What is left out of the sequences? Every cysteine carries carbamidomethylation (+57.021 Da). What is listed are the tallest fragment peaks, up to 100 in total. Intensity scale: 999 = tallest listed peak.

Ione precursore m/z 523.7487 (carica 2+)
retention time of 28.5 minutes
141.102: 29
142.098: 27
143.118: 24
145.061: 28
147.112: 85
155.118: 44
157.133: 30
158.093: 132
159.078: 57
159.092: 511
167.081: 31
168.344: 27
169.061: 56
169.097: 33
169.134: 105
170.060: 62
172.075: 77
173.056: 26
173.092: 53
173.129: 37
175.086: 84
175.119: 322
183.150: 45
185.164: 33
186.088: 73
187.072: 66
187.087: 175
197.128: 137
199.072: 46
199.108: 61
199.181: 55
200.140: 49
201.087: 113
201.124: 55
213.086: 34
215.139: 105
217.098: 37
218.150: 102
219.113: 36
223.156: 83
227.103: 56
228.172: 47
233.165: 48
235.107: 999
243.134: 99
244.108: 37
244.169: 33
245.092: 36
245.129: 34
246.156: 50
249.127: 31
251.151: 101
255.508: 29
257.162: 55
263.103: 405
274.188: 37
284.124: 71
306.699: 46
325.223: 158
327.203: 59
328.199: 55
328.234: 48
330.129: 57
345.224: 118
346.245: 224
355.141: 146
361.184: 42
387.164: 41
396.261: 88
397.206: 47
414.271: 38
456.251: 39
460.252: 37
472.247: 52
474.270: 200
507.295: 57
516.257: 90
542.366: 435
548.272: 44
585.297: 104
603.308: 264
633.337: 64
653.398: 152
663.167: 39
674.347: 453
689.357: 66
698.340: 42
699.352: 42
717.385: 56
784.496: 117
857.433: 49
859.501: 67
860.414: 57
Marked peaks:
- 159.092: imm. W
- 674.347: y6
- 175.119: y1
- 603.308: y5
- 474.270: y4
- 355.141: b3-18
- 158.093: y1-17
- 345.224: y3
- 585.297: y5-18
- 187.072: b2
- 330.129: int AEE
- 860.414: y7
- 159.078: a2
- 169.061: b2-18
- 328.199: y3-17
- 257.162: y2-17
- 387.164: int WAE
- 456.251: y4-18
- 274.188: y2
Sequences that fit: {"EGWAEEAVR": 0.99}
Explained intensity: 31% | Bonds covered: 7 of 8 | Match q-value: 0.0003 | From protein: sphinganine-1-phosphate aldolase (MMYC01_202354, A0A175W925) | Residues: 119-127 | Organism: Madurella mycetomatis | Neutral mass: 1045.483 Da

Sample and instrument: Derived from Madurella mycetomatis. Sample details: strain: MM55; material: mycelia; treatment: iron limitation; time: 7 days; medium: iron-deplete yeast nitrogen base with glucose and glutamine, pH 6.5; extract: SDS lysate, FASP tryptic digest. The protease used was trypsin. Which instrument and fragmentation? Q Exactive and HCD.